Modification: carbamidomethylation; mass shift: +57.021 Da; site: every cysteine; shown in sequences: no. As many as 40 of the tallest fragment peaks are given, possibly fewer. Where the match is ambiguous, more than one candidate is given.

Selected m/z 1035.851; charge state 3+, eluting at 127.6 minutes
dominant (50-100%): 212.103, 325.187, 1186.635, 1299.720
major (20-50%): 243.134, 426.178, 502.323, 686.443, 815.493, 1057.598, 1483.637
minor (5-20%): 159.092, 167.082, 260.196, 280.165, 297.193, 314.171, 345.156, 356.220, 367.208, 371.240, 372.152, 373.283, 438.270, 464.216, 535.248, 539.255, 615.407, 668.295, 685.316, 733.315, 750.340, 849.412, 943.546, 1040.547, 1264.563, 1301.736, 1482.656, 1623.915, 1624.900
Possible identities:
1. YGQDATNVGDEGGFAPNILENKEALELLK: probable, 90%
Molecular formula: C136H213N35O48
Share of listed intensity explained: 16%
Cleavages seen: 7 of 28
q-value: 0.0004
Observed mass: 3104.531 Da
Interpreted peaks: 686.443 [y6], 815.493 [y7], 502.323 [y4], 373.283 [y3], 1623.915 [y14], 260.196 [y2], 615.407 [y5]

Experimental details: Peptides were produced with trypsin as the protease. Data were collected on Q Exactive.